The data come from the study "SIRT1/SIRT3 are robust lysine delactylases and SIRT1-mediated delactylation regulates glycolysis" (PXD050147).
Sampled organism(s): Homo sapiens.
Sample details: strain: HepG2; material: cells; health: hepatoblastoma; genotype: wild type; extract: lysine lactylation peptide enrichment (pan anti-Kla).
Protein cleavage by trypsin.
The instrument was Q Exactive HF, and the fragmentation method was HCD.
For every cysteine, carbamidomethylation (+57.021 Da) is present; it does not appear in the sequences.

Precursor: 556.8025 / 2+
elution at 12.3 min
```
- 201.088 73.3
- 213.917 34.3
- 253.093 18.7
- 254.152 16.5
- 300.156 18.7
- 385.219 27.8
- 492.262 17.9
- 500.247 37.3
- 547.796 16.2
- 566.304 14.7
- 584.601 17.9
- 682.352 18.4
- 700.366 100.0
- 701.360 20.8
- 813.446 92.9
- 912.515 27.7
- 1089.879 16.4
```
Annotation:
b2+: 201.088
internal-DH: 253.093
b3+: 300.156
y3+: 385.219
y4+: 500.247
precursor-H2O++: 547.796
y5-H2O+: 682.352
y5+: 700.366
y6+: 813.446
y7+: 912.515
Best hit: EAVLK[Lactyl]DHTK
Posterior probability: 90%
Modified residues: lactylation on K5
Elemental formula: C48H81N13O17
Calculated monoisotopic mass: 1111.5873 Da
Mass error: +2.8 ppm
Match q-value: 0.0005
Taxon: Homo sapiens
Measured neutral mass: 1111.590 Da